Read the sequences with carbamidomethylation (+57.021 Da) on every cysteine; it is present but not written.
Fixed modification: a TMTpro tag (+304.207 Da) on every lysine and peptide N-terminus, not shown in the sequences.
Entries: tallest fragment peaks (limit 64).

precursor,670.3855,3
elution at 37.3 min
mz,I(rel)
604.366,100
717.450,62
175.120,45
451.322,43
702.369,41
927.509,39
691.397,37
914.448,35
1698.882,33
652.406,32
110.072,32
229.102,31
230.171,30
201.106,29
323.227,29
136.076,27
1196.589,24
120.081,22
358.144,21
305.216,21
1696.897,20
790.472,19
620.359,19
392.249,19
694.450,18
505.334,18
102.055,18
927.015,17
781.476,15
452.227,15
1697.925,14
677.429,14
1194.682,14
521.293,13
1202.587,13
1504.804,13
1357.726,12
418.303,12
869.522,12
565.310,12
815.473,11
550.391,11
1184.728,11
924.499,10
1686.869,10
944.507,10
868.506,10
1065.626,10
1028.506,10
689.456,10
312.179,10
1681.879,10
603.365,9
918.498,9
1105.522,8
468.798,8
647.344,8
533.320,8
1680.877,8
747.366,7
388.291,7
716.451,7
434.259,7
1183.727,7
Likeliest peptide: SIFYEEEISKR, 0.90
Mods: only the fixed ones
Monoisotopic mass: 2008.1126 Da
Explained intensity: 26%
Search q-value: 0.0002
Source protein: Serine/threonine-protein kinase MRCK alpha (Cdc42bpa, Q3UU96)
Position in protein: 697-707
Organism: Mus musculus
Measured neutral mass: 2008.135 Da
Order not fixed by the main ion series: S9-K10
Ions assigned: {"175.12": "y1", "694.45": "y3", "468.80": "y5^2", "1065.63": "y6", "533.32": "y6^2", "1194.68": "y7", "1357.73": "y8", "1504.80": "y9", "392.25": "b1", "505.33": "b2", "652.41": "b3", "815.47": "b4", "944.51": "b5", "1202.59": "b7", "677.43": "y3-NH3", "102.06": "immonium E", "120.08": "immonium F", "136.08": "immonium Y", "305.22": "whole tag"}
Probable co-eluting peptide: IADLPPANPDHIGGYR (3+, m/z 670.69): y4 452.23, y5 565.31, b3 604.37, y6 702.37, b4 717.45, y8 914.45, y11 1196.59

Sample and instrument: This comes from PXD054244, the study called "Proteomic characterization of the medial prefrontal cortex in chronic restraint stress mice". Sample: Mus musculus. enzyme=trypsin. The data come from Orbitrap Fusion Lumos.